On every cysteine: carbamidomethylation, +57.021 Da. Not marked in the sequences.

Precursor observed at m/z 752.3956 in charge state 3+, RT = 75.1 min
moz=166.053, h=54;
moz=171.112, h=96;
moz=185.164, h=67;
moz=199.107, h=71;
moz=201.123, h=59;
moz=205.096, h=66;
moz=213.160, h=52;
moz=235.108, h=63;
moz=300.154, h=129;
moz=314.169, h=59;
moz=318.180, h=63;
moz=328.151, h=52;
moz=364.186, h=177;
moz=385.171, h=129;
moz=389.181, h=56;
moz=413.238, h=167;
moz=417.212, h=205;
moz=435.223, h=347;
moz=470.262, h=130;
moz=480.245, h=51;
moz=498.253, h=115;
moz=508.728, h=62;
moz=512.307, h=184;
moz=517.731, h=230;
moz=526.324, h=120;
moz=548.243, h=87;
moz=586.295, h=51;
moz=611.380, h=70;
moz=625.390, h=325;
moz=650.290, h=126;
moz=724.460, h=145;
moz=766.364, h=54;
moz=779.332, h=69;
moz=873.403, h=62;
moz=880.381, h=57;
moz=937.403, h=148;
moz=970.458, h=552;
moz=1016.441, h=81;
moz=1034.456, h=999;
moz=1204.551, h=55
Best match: VAELVLVPTEGLPGTESSM(ox)GPR
Confidence: strong
Formula: C97H163N25O34S
Calculated monoisotopic mass: 2254.1515 Da
Mass error: +6.0 ppm
Cleavages seen: 12 of 21
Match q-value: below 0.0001
Observed mass: 2254.165 Da
Assigned peaks: 171.112 = b2 | 185.164 = internal-LV-CO | 199.107 = internal-PT | 213.160 = internal-LV | 300.154 = b3 | 314.169 = internal-AEL | 328.151 = internal-PTE | 385.171 = internal-PTEG | 413.238 = b4 | 498.253 = internal-PTEGL | 508.728 = y10-H2O^2 | 512.307 = b5 | 517.731 = y10^2 | 586.295 = y6-CH4SO | 625.390 = b6 | 650.290 = y6 | 724.460 = b7 | 779.332 = y7 | 873.403 = y9-CH4SO | 880.381 = y8 | 937.403 = y9 | 970.458 = y10-CH4SO | 1016.441 = y10-H2O | 1034.456 = y10 | 1204.551 = y12

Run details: The sample derives from Sordaria macrospora. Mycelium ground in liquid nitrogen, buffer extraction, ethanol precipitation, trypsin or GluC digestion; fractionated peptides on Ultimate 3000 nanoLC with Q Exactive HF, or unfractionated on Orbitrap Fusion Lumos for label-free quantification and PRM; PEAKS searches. Experimental condition: strain: R19027 (wild type); genotype: wild type; genome: PRJNA391581; material: mycelium; time: 7 days; medium: BMM liquid medium; method: trypsin digestion, pH 8. The protease here was trypsin.